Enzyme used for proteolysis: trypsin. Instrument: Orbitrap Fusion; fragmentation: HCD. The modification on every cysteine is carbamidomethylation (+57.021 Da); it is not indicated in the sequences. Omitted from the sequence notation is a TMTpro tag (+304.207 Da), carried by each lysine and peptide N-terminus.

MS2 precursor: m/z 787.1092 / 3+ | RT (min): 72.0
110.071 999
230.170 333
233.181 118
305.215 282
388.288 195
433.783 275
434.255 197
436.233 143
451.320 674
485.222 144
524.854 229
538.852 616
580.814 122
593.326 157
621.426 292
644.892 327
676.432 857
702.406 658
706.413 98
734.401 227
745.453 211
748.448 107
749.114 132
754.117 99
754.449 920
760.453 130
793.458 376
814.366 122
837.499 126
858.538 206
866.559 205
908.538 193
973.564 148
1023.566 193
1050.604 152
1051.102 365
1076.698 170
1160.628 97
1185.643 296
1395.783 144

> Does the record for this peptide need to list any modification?
Yes, list phosphorylation on S9.

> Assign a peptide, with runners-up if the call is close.
EKPLPDDIS[Phospho]PQK
Probability correct: 99%
Other possibilities: none in contention

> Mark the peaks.
305.22 = tag ion, 433.78 = b(2)++, 434.26 = b(1)+, 451.32 = y(1)+, 538.85 = b(4)++, 593.33 = y(8)-H3PO4++, 644.89 = b(6)++, 676.43 = y(3)+, 702.41 = b(7)++, 745.45 = y(4)-H3PO4+, 754.45 = precursor-H3PO4+++, 793.46 = b(9)-H3PO4++, 858.54 = y(5)-H3PO4+, 866.56 = b(2)+, 973.56 = y(6)-H3PO4+, 1076.70 = b(4)+, 1185.64 = y(8)-H3PO4+, 1395.78 = y(10)-H3PO4+

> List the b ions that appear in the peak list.
b1, b2, b4, b6 and b7.

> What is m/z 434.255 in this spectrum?
For m/z 434.255, the assignment is b(1)+: the first residue (E), charge 1+.

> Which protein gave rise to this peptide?
Protein piccolo (Pclo, Q9QYX7), residues 3574 to 3585.

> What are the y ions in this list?
y1 and y3.